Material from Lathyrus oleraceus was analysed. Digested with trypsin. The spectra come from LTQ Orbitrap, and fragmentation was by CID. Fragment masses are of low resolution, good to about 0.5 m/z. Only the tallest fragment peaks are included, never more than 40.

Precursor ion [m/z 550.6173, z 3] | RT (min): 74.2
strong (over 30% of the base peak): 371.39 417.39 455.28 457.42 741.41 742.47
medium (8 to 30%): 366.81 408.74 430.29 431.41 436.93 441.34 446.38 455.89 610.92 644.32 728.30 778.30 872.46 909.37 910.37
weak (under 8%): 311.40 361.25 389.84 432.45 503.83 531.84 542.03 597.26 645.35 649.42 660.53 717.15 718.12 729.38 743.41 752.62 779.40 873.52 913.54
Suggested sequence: HKYGYEMPVDVLAK [very strong, 99%]
Mods: none | Chemical formula: C76H116N18O21S | Monoisotopic mass: 1648.8283 Da | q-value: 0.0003 | Order not fixed by the main ion series: H1-Y5, V9-D10, L12-K14
Ion assignments: y7^2 (371.39), b6^2 (389.84), y4 (430.29), y8^2 (436.93), b7-18^2 (446.38), b7^2 (455.28), b8^2 (503.83), b10^2 (610.92), y6 (644.32), y6 M+1 (645.35), b5 (649.42), b11^2 (660.53), y7 (741.41), y7 M+1 (742.47), b6 (778.30), b6 M+1 (779.40), y8 (872.46), y8 M+1 (873.52), b7 (909.37), b7 M+1 (910.37)